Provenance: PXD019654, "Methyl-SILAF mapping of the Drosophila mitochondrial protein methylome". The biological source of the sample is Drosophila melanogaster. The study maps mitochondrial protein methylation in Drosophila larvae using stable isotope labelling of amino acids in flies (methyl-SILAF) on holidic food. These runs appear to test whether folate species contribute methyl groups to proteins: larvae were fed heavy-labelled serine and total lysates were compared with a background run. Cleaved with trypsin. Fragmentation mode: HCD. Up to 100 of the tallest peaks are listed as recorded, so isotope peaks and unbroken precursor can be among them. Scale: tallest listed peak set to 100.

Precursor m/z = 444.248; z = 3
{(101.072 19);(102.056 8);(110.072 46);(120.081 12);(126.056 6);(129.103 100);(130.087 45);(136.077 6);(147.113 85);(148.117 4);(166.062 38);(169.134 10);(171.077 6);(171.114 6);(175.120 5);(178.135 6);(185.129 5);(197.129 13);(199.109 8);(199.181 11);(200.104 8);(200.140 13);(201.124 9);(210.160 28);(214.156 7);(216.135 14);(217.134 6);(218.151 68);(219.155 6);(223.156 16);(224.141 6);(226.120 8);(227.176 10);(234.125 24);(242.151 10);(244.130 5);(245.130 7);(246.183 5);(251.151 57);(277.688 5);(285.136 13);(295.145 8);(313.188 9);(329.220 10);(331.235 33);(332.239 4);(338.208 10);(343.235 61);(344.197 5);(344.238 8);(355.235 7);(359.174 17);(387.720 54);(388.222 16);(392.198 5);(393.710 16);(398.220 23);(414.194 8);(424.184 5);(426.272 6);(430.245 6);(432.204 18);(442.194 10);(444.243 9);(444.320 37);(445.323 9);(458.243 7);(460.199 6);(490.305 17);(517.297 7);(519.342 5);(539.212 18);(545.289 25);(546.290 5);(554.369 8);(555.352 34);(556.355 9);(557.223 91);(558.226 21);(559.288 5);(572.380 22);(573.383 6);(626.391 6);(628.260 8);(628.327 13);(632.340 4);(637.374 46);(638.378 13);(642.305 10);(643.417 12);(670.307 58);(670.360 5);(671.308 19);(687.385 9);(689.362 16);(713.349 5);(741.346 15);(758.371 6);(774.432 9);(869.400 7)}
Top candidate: ESDKDLAQLIAK
Reliability: very high
PTMs: none
Intensity explained: 43%
Bond coverage: 5 of 11
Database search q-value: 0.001
Protein match: Heat shock protein 75 kDa, mitochondrial (Trap1, A1Z6L9)
Taxon: Drosophila melanogaster
Neutral mass: 1329.722 Da
Residues whose order the peaks leave open: E1-L6, Q8-L9
Matched peaks: 147.11 y1+, 218.15 y2+, 331.24 y3+, 572.38 y5+, 643.42 y6+, 129.10 y1-H2O+, 130.09 y1-NH3+, 200.14 y2-H2O+, 201.12 y2-NH3+, 555.35 y5-NH3+, 626.39 y6-NH3+, 442.19 b4-H2O+, 557.22 b5-H2O+, 670.31 b6-H2O+, 741.35 b7-H2O+, 869.40 b8-H2O+, 102.06 a1+, 313.19 internal LAQ, 355.24 internal QLI, 426.27 internal LAQL, 101.07 immonium Q, 148.12 y1+ M+1, 219.16 y2+ M+1, 332.24 y3+ M+1, 556.36 y5-NH3+ M+1, 558.23 b5-H2O+ M+1, 573.38 y5+ M+1, 671.31 b6-H2O+ M+1
Apparently also in the isolation window: IHFFPVK/2 at m/z 444.26, with 246.18 y2+, 251.15 b2+, 343.24 y3+, 398.22 b3+, 490.31 y4+, 545.29 b4+, 637.37 y5+, 774.43 y6+